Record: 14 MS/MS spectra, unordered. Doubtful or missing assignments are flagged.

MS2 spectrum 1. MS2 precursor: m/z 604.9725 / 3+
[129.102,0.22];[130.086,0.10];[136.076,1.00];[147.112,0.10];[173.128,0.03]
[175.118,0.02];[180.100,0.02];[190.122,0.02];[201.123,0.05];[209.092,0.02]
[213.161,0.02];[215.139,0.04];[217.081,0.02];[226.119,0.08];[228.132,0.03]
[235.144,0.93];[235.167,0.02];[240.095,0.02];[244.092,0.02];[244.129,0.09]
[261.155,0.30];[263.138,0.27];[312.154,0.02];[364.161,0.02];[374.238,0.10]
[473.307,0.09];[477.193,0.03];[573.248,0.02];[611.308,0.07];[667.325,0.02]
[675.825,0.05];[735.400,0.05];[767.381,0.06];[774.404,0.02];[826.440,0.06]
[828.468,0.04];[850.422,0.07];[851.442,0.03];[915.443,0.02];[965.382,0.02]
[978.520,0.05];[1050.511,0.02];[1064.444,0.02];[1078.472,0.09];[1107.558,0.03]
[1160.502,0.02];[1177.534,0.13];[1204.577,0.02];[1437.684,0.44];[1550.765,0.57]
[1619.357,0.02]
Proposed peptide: YVISENEKDFDVINK
Est. probability: 0.99
Lower-ranked matches: none close
Mods: none | Protein's organism: Flavobacterium johnsoniae
Peaks accounted for:
[129.102,0.22] <y1-18>;[130.086,0.10] <y1-17>;[136.076,1.00] <immonium Y>;[147.112,0.10] <y1>;[173.128,0.03] <internal-IS-28>
[175.118,0.02] <?>;[180.100,0.02] <?>;[190.122,0.02] <?>;[201.123,0.05] <internal-IS>;[209.092,0.02] <?>
[213.161,0.02] <?>;[215.139,0.04] <?>;[217.081,0.02] <internal-SE>;[226.119,0.08] <?>;[228.132,0.03] <internal-IN>
[235.144,0.93] <a2>;[235.167,0.02] <?>;[240.095,0.02] <?>;[244.092,0.02] <internal-EN>;[244.129,0.09] <y2-17>
[261.155,0.30] <y2>;[263.138,0.27] <b2>;[312.154,0.02] <?>;[364.161,0.02] <?>;[374.238,0.10] <y3>
[473.307,0.09] <y4>;[477.193,0.03] <internal-DFDV>;[573.248,0.02] <?>;[611.308,0.07] <y10^2>;[667.325,0.02] <?>
[675.825,0.05] <y11^2>;[735.400,0.05] <y6>;[767.381,0.06] <y13-17^2>;[774.404,0.02] <?>;[826.440,0.06] <?>
[828.468,0.04] <?>;[850.422,0.07] <y7>;[851.442,0.03] <?>;[915.443,0.02] <?>;[965.382,0.02] <?>
[978.520,0.05] <y8>;[1050.511,0.02] <?>;[1064.444,0.02] <?>;[1078.472,0.09] <?>;[1107.558,0.03] <y9>
[1160.502,0.02] <?>;[1177.534,0.13] <?>;[1204.577,0.02] <y10-17>;[1437.684,0.44] <y12>;[1550.765,0.57] <y13>
[1619.357,0.02] <?>

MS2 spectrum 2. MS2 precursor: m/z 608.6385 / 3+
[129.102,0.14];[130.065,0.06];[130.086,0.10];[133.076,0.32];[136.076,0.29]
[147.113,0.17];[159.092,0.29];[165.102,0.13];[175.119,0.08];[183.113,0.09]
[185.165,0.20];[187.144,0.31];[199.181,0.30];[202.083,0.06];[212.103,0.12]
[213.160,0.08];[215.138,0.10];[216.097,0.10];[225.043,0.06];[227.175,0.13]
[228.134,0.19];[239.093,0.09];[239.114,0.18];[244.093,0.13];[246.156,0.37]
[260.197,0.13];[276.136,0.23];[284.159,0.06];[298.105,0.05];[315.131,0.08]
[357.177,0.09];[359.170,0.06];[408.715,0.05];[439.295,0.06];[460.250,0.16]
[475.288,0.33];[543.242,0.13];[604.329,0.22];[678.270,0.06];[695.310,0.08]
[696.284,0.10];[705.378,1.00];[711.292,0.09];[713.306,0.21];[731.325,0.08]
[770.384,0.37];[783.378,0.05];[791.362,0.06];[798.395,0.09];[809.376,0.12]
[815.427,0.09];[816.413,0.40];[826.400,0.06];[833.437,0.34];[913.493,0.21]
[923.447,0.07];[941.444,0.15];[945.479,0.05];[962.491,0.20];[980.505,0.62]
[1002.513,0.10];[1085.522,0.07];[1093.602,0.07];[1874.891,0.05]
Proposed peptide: LNEADSTIFQTESQLK
Est. probability: 0.99
Lower-ranked matches: none close
Mods: none | Protein's organism: Flavobacterium johnsoniae
Peaks accounted for:
[129.102,0.14] <y1-18>;[130.065,0.06] <?>;[130.086,0.10] <y1-17>;[133.076,0.32] <?>;[136.076,0.29] <?>
[147.113,0.17] <y1>;[159.092,0.29] <?>;[165.102,0.13] <?>;[175.119,0.08] <?>;[183.113,0.09] <?>
[185.165,0.20] <?>;[187.144,0.31] <internal-TI-28>;[199.181,0.30] <?>;[202.083,0.06] <?>;[212.103,0.12] <?>
[213.160,0.08] <?>;[215.138,0.10] <internal-TI>;[216.097,0.10] <internal-SQ>;[225.043,0.06] <?>;[227.175,0.13] <?>
[228.134,0.19] <b2>;[239.093,0.09] <?>;[239.114,0.18] <?>;[244.093,0.13] <internal-NE>;[246.156,0.37] <?>
[260.197,0.13] <y2>;[276.136,0.23] <internal-FQ>;[284.159,0.06] <?>;[298.105,0.05] <?>;[315.131,0.08] <internal-NEA>
[357.177,0.09] <b3>;[359.170,0.06] <?>;[408.715,0.05] <?>;[439.295,0.06] <?>;[460.250,0.16] <?>
[475.288,0.33] <y4>;[543.242,0.13] <b5>;[604.329,0.22] <y5>;[678.270,0.06] <?>;[695.310,0.08] <?>
[696.284,0.10] <?>;[705.378,1.00] <y6>;[711.292,0.09] <?>;[713.306,0.21] <b7-18>;[731.325,0.08] <b7>
[770.384,0.37] <?>;[783.378,0.05] <?>;[791.362,0.06] <?>;[798.395,0.09] <?>;[809.376,0.12] <?>
[815.427,0.09] <y7-18>;[816.413,0.40] <y7-17>;[826.400,0.06] <b8-18>;[833.437,0.34] <y7>;[913.493,0.21] <?>
[923.447,0.07] <?>;[941.444,0.15] <?>;[945.479,0.05] <?>;[962.491,0.20] <y8-18>;[980.505,0.62] <y8>
[1002.513,0.10] <?>;[1085.522,0.07] <?>;[1093.602,0.07] <?>;[1874.891,0.05] <?>

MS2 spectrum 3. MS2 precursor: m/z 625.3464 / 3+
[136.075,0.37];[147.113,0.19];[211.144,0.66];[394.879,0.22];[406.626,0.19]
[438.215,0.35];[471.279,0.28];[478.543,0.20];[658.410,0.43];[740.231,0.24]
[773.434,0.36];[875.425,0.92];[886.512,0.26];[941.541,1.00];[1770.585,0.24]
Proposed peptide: KM[Oxidation]LVWVILPPNFDASK
Est. probability: 0.90
Lower-ranked matches: none close
Mods: oxidation on M2
Peaks accounted for:
[136.075,0.37] <?>;[147.113,0.19] <y1>;[211.144,0.66] <?>;[394.879,0.22] <?>;[406.626,0.19] <?>
[438.215,0.35] <y8^2>;[471.279,0.28] <?>;[478.543,0.20] <?>;[658.410,0.43] <?>;[740.231,0.24] <?>
[773.434,0.36] <b6>;[875.425,0.92] <y8>;[886.512,0.26] <b7>;[941.541,1.00] <?>;[1770.585,0.24] <?>

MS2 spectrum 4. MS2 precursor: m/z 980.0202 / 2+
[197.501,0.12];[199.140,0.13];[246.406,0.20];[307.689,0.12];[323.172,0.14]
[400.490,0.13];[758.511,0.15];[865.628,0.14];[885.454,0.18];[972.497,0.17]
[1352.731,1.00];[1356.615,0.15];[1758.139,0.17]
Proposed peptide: ASFTSIPGLLSPAPFGGSPR
Est. probability: 0.60
Lower-ranked matches: none close
Peaks accounted for:
[197.501,0.12] <?>;[199.140,0.13] <?>;[246.406,0.20] <?>;[307.689,0.12] <?>;[323.172,0.14] <?>
[400.490,0.13] <?>;[758.511,0.15] <?>;[865.628,0.14] <?>;[885.454,0.18] <y9>;[972.497,0.17] <y10>
[1352.731,1.00] <y14>;[1356.615,0.15] <?>;[1758.139,0.17] <?>

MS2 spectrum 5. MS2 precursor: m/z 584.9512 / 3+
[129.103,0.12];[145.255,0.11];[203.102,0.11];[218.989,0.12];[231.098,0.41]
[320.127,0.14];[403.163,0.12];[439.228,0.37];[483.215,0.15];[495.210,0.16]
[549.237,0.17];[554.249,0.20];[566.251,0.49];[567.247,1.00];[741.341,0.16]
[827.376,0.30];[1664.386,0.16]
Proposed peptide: ETTEFTVNGQDALATR
Est. probability: 0.60
Lower-ranked matches: none close
Peaks accounted for:
[129.103,0.12] <?>;[145.255,0.11] <?>;[203.102,0.11] <a2>;[218.989,0.12] <?>;[231.098,0.41] <b2>
[320.127,0.14] <?>;[403.163,0.12] <?>;[439.228,0.37] <?>;[483.215,0.15] <?>;[495.210,0.16] <?>
[549.237,0.17] <?>;[554.249,0.20] <?>;[566.251,0.49] <?>;[567.247,1.00] <?>;[741.341,0.16] <?>
[827.376,0.30] <?>;[1664.386,0.16] <?>

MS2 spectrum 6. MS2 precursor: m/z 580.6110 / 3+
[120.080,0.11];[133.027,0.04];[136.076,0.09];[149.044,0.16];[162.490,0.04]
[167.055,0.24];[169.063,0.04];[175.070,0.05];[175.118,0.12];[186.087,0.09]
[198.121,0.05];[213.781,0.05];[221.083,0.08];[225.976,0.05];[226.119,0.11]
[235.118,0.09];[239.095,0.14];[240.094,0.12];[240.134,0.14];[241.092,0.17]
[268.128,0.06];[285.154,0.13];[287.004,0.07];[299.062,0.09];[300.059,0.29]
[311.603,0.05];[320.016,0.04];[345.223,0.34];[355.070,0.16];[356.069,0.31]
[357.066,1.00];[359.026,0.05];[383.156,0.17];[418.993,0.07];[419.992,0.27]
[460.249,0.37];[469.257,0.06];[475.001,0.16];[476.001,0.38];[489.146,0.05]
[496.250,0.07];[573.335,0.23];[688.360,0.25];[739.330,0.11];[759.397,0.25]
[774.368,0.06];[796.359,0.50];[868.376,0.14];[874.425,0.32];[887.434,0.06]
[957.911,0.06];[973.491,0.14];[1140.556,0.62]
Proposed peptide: GSITTAGNGLEQDGTYR
Est. probability: 0.90
Lower-ranked matches: none close
Mods: none | Protein's organism: Flavobacterium johnsoniae
Peaks accounted for:
[120.080,0.11] <?>;[133.027,0.04] <?>;[136.076,0.09] <immonium Y>;[149.044,0.16] <?>;[162.490,0.04] <?>
[167.055,0.24] <?>;[169.063,0.04] <?>;[175.070,0.05] <?>;[175.118,0.12] <y1>;[186.087,0.09] <?>
[198.121,0.05] <?>;[213.781,0.05] <?>;[221.083,0.08] <?>;[225.976,0.05] <?>;[226.119,0.11] <?>
[235.118,0.09] <?>;[239.095,0.14] <?>;[240.094,0.12] <?>;[240.134,0.14] <b3-18>;[241.092,0.17] <?>
[268.128,0.06] <?>;[285.154,0.13] <?>;[287.004,0.07] <?>;[299.062,0.09] <?>;[300.059,0.29] <?>
[311.603,0.05] <?>;[320.016,0.04] <?>;[345.223,0.34] <?>;[355.070,0.16] <?>;[356.069,0.31] <?>
[357.066,1.00] <?>;[359.026,0.05] <?>;[383.156,0.17] <?>;[418.993,0.07] <?>;[419.992,0.27] <?>
[460.249,0.37] <?>;[469.257,0.06] <?>;[475.001,0.16] <?>;[476.001,0.38] <?>;[489.146,0.05] <?>
[496.250,0.07] <y4>;[573.335,0.23] <?>;[688.360,0.25] <?>;[739.330,0.11] <y6>;[759.397,0.25] <?>
[774.368,0.06] <?>;[796.359,0.50] <?>;[868.376,0.14] <y7>;[874.425,0.32] <?>;[887.434,0.06] <?>
[957.911,0.06] <?>;[973.491,0.14] <?>;[1140.556,0.62] <?>

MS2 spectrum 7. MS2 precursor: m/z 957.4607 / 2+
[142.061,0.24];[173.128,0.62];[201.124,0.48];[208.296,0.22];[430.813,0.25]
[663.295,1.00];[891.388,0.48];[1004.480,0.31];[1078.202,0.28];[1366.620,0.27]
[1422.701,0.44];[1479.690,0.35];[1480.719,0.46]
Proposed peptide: TVSFGGPYTIEVSEGNEK
Est. probability: 0.90
Lower-ranked matches: none close
Mods: none | Protein's organism: Flavobacterium johnsoniae
Peaks accounted for:
[142.061,0.24] <?>;[173.128,0.62] <a2>;[201.124,0.48] <b2>;[208.296,0.22] <?>;[430.813,0.25] <?>
[663.295,1.00] <y6>;[891.388,0.48] <y8>;[1004.480,0.31] <y9>;[1078.202,0.28] <?>;[1366.620,0.27] <?>
[1422.701,0.44] <y13>;[1479.690,0.35] <y14>;[1480.719,0.46] <?>

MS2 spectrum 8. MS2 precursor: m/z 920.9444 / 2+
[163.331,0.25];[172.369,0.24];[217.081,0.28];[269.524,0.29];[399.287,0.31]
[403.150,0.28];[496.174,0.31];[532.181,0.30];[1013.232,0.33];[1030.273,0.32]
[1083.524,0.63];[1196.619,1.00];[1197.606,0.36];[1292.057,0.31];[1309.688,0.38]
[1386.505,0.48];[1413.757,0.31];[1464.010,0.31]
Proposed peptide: EDTDAIIFNETGTSVTK
Est. probability: 0.60
Lower-ranked matches: none close
Peaks accounted for:
[163.331,0.25] <?>;[172.369,0.24] <?>;[217.081,0.28] <a2>;[269.524,0.29] <?>;[399.287,0.31] <?>
[403.150,0.28] <?>;[496.174,0.31] <?>;[532.181,0.30] <b5>;[1013.232,0.33] <?>;[1030.273,0.32] <?>
[1083.524,0.63] <y10>;[1196.619,1.00] <y11>;[1197.606,0.36] <?>;[1292.057,0.31] <?>;[1309.688,0.38] <y12>
[1386.505,0.48] <?>;[1413.757,0.31] <?>;[1464.010,0.31] <?>

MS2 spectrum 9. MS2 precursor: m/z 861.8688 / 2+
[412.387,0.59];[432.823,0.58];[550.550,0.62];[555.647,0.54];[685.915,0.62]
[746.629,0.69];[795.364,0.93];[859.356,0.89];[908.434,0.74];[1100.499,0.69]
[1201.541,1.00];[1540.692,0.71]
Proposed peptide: ADM[Oxidation]TSTQIEYSAM[Oxidation]SR
Est. probability: 0.60
Lower-ranked matches: none close
Peaks accounted for:
[412.387,0.59] <?>;[432.823,0.58] <?>;[550.550,0.62] <?>;[555.647,0.54] <?>;[685.915,0.62] <?>
[746.629,0.69] <?>;[795.364,0.93] <y7-64>;[859.356,0.89] <y7>;[908.434,0.74] <?>;[1100.499,0.69] <y9>
[1201.541,1.00] <y10>;[1540.692,0.71] <?>

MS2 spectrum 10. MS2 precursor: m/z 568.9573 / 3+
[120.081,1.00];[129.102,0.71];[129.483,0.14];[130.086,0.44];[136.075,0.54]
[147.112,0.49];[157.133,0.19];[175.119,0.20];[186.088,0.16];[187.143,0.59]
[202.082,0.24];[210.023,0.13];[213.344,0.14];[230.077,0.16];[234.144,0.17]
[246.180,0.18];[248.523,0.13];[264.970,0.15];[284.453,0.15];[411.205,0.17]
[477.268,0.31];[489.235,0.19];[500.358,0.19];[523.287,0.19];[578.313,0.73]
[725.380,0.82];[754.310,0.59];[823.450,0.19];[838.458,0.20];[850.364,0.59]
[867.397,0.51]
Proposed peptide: NTEAHSGGILFTGTTAK
Est. probability: 0.90
Lower-ranked matches: none close
Mods: none | Protein's organism: Flavobacterium johnsoniae
Peaks accounted for:
[120.081,1.00] <immonium F>;[129.102,0.71] <y1-18>;[129.483,0.14] <?>;[130.086,0.44] <y1-17>;[136.075,0.54] <?>
[147.112,0.49] <y1>;[157.133,0.19] <?>;[175.119,0.20] <?>;[186.088,0.16] <?>;[187.143,0.59] <?>
[202.082,0.24] <internal-SGG>;[210.023,0.13] <?>;[213.344,0.14] <?>;[230.077,0.16] <?>;[234.144,0.17] <?>
[246.180,0.18] <?>;[248.523,0.13] <?>;[264.970,0.15] <?>;[284.453,0.15] <?>;[411.205,0.17] <?>
[477.268,0.31] <y5>;[489.235,0.19] <?>;[500.358,0.19] <?>;[523.287,0.19] <?>;[578.313,0.73] <y6>
[725.380,0.82] <y7>;[754.310,0.59] <b8>;[823.450,0.19] <?>;[838.458,0.20] <y8>;[850.364,0.59] <b9-17>
[867.397,0.51] <b9>

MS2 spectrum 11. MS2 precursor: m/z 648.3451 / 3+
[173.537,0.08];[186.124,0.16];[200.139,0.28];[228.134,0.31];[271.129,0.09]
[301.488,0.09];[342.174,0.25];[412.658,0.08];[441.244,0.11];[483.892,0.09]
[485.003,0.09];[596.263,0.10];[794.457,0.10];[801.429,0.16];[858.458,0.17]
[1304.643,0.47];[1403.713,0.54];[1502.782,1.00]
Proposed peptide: NLNVVVGSEHTHGAQKPR
Est. probability: 0.90
Lower-ranked matches: none close
Mods: none | Protein's organism: Flavobacterium johnsoniae
Peaks accounted for:
[173.537,0.08] <?>;[186.124,0.16] <?>;[200.139,0.28] <a2>;[228.134,0.31] <b2>;[271.129,0.09] <?>
[301.488,0.09] <?>;[342.174,0.25] <b3>;[412.658,0.08] <?>;[441.244,0.11] <b4>;[483.892,0.09] <?>
[485.003,0.09] <?>;[596.263,0.10] <?>;[794.457,0.10] <?>;[801.429,0.16] <y15^2>;[858.458,0.17] <?>
[1304.643,0.47] <y12>;[1403.713,0.54] <y13>;[1502.782,1.00] <y14>

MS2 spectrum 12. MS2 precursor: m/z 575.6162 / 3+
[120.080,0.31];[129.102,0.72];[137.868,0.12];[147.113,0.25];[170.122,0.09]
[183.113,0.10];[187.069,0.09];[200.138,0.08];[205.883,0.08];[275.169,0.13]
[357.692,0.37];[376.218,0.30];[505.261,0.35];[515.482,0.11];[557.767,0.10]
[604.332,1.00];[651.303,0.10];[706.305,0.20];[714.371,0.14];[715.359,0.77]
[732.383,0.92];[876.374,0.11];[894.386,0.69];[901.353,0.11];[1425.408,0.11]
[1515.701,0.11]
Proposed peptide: TSKFEDEGVQVETGAK
Est. probability: 0.90
Lower-ranked matches: none close
Mods: none | Protein's organism: Flavobacterium johnsoniae
Peaks accounted for:
[120.080,0.31] <immonium F>;[129.102,0.72] <y1-18>;[137.868,0.12] <?>;[147.113,0.25] <y1>;[170.122,0.09] <?>
[183.113,0.10] <?>;[187.069,0.09] <internal-EG>;[200.138,0.08] <y2-18>;[205.883,0.08] <?>;[275.169,0.13] <y3>
[357.692,0.37] <y7-18^2>;[376.218,0.30] <y4>;[505.261,0.35] <y5>;[515.482,0.11] <?>;[557.767,0.10] <y11-18^2>
[604.332,1.00] <y6>;[651.303,0.10] <?>;[706.305,0.20] <?>;[714.371,0.14] <y7-18>;[715.359,0.77] <y7-17>
[732.383,0.92] <y7>;[876.374,0.11] <b8-18>;[894.386,0.69] <b8>;[901.353,0.11] <?>;[1425.408,0.11] <?>
[1515.701,0.11] <?>

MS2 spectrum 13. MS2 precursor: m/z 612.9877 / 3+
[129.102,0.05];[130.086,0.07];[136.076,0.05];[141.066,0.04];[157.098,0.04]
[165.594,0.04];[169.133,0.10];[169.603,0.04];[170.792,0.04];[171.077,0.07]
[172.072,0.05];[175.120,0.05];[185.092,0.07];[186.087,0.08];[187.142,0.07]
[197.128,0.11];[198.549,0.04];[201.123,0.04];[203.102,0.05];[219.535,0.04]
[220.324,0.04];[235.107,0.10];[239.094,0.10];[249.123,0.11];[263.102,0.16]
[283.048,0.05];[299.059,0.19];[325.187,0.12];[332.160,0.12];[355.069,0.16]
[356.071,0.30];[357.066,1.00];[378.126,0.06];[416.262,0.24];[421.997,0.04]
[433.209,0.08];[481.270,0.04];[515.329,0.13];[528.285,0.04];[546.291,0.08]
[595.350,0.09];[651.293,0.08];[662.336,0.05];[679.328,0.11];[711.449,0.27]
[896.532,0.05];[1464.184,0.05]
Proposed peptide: TTFTLDFDGQVPVQIR
Est. probability: 0.90
Lower-ranked matches: none close
Mods: none
Peaks accounted for:
[129.102,0.05] <?>;[130.086,0.07] <?>;[136.076,0.05] <?>;[141.066,0.04] <?>;[157.098,0.04] <?>
[165.594,0.04] <?>;[169.133,0.10] <?>;[169.603,0.04] <?>;[170.792,0.04] <?>;[171.077,0.07] <?>
[172.072,0.05] <?>;[175.120,0.05] <y1>;[185.092,0.07] <b2-18>;[186.087,0.08] <?>;[187.142,0.07] <?>
[197.128,0.11] <?>;[198.549,0.04] <?>;[201.123,0.04] <?>;[203.102,0.05] <b2>;[219.535,0.04] <?>
[220.324,0.04] <?>;[235.107,0.10] <?>;[239.094,0.10] <?>;[249.123,0.11] <?>;[263.102,0.16] <?>
[283.048,0.05] <?>;[299.059,0.19] <?>;[325.187,0.12] <internal-QVP>;[332.160,0.12] <b3-18>;[355.069,0.16] <?>
[356.071,0.30] <?>;[357.066,1.00] <?>;[378.126,0.06] <internal-DFD>;[416.262,0.24] <y3>;[421.997,0.04] <?>
[433.209,0.08] <b4-18>;[481.270,0.04] <?>;[515.329,0.13] <y4>;[528.285,0.04] <?>;[546.291,0.08] <b5-18>
[595.350,0.09] <y5-17>;[651.293,0.08] <?>;[662.336,0.05] <?>;[679.328,0.11] <b6>;[711.449,0.27] <y6>
[896.532,0.05] <y8>;[1464.184,0.05] <?>

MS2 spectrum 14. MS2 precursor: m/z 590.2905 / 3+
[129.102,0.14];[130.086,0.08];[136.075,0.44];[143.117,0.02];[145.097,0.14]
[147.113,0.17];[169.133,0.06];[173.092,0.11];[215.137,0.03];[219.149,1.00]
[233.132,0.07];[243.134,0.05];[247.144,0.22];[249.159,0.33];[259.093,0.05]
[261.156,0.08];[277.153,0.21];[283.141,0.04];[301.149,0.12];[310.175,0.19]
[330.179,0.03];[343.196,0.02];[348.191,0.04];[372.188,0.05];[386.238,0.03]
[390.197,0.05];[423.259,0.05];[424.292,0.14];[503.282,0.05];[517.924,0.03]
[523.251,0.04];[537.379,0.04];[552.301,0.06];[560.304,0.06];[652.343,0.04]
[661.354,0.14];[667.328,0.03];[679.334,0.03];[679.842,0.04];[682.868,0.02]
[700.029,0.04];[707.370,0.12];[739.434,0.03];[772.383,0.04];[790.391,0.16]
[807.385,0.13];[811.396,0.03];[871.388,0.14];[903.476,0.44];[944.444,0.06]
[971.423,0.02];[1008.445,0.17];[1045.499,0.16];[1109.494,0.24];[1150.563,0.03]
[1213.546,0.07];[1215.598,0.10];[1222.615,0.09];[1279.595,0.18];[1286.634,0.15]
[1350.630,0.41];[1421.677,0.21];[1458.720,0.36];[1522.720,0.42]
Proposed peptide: KGGSQINLNHQSEDNK
Est. probability: 0.55
Lower-ranked matches: KGGSQINLNHQSDENK (prob. 0.10); TADGDIDRQTGSIQYK via the M+1 peak (prob. 0.05)
Peaks accounted for (top candidate):
[129.102,0.14] <y1-18>;[130.086,0.08] <y1-17>;[136.075,0.44] <?>;[143.117,0.02] <?>;[145.097,0.14] <?>
[147.113,0.17] <y1>;[169.133,0.06] <?>;[173.092,0.11] <?>;[215.137,0.03] <?>;[219.149,1.00] <?>
[233.132,0.07] <?>;[243.134,0.05] <?>;[247.144,0.22] <?>;[249.159,0.33] <?>;[259.093,0.05] <?>
[261.156,0.08] <y2>;[277.153,0.21] <b6-18^2>;[283.141,0.04] <?>;[301.149,0.12] <?>;[310.175,0.19] <?>
[330.179,0.03] <b4>;[343.196,0.02] <?>;[348.191,0.04] <?>;[372.188,0.05] <?>;[386.238,0.03] <?>
[390.197,0.05] <?>;[423.259,0.05] <?>;[424.292,0.14] <?>;[503.282,0.05] <?>;[517.924,0.03] <?>
[523.251,0.04] <?>;[537.379,0.04] <?>;[552.301,0.06] <?>;[560.304,0.06] <?>;[652.343,0.04] <?>
[661.354,0.14] <?>;[667.328,0.03] <?>;[679.334,0.03] <?>;[679.842,0.04] <?>;[682.868,0.02] <?>
[700.029,0.04] <?>;[707.370,0.12] <?>;[739.434,0.03] <?>;[772.383,0.04] <?>;[790.391,0.16] <?>
[807.385,0.13] <?>;[811.396,0.03] <?>;[871.388,0.14] <?>;[903.476,0.44] <?>;[944.444,0.06] <?>
[971.423,0.02] <y8>;[1008.445,0.17] <?>;[1045.499,0.16] <?>;[1109.494,0.24] <?>;[1150.563,0.03] <?>
[1213.546,0.07] <?>;[1215.598,0.10] <?>;[1222.615,0.09] <?>;[1279.595,0.18] <?>;[1286.634,0.15] <?>
[1350.630,0.41] <?>;[1421.677,0.21] <y12-18>;[1458.720,0.36] <?>;[1522.720,0.42] <?>

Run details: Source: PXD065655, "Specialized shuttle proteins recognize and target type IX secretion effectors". The biological source of the sample is Flavobacterium johnsoniae. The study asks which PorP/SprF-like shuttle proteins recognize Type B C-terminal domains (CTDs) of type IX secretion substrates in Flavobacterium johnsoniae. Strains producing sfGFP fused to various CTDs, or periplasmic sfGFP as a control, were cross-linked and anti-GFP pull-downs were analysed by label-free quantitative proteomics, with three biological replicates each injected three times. The protein sample was treated with trypsin for digestion. Data were collected on Q Exactive Plus. The peak lists were processed by MaxQuant, which moves fragments of known charge to their 1+ m/z.